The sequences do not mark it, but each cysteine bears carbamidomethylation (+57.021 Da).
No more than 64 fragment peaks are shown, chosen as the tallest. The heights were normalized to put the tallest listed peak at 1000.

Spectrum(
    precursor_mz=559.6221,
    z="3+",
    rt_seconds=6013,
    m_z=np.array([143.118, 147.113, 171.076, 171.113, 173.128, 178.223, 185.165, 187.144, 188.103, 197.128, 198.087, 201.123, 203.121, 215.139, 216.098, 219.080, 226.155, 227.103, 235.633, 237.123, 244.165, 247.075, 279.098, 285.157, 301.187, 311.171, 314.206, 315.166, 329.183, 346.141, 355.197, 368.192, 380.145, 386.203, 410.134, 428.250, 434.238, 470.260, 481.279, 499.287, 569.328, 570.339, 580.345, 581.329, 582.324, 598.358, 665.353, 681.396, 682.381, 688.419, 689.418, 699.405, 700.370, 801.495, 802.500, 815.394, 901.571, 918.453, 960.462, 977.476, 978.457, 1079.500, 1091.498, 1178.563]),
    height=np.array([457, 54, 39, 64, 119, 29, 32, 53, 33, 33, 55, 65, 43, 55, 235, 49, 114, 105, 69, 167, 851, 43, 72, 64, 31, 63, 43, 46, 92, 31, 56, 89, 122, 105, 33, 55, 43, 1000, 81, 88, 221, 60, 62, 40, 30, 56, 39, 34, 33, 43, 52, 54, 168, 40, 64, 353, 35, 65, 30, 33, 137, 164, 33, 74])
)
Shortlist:
  GINTLVTYDMVPEPK (confident)
Chemical formula: C75H121N17O24S | Calculated mass: 1675.8491 Da | Share of listed intensity explained: 87% | Cleavages seen: 12 of 14 | Taxon: Homo sapiens | Observed mass: 1675.844 Da | Residues whose order the peaks leave open: G1-I2, P12-E13
Ion assignments: a2 at 143.12; y1 at 147.11; b2 at 171.11; internal VT-CO at 173.13; internal TL-CO at 187.14; internal NT-CO at 188.10; internal VP at 197.13; internal NT-H2O at 198.09; internal VT at 201.12; internal TL at 215.14; internal NT at 216.10; internal DM-CO at 219.08; y2-H2O at 226.16; internal PE at 227.10; y4++ at 235.63; y2 at 244.17; internal DM at 247.08; internal YD at 279.10; b3 at 285.16; internal INT-H2O at 311.17; internal TLV at 314.21; internal INT at 329.18; internal DMV at 346.14; y3-H2O at 355.20; b4-H2O at 368.19; internal TYD at 380.15; b4 at 386.20; internal YDM at 410.13; internal NTLV at 428.25; y4 at 470.26; b5-H2O at 481.28; b5 at 499.29; y5 at 569.33; b6-H2O at 580.35; b6-NH3 at 581.33; b6 at 598.36; b7-H2O at 681.40; b7-NH3 at 682.38; b7 at 699.41; y6 at 700.37; y7 at 815.39; b9-NH3 at 960.46; y8 at 978.46; y9 at 1079.50; b10-NH3 at 1091.50; y10 at 1178.56

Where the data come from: Derived from Homo sapiens. Conditions of this sample: material: retinal pigment epithelium, organelle-enriched fraction; clinical group: no AMD (Minnesota Grading System stage 1). Digest: trypsin. MS used: Orbitrap Fusion Lumos.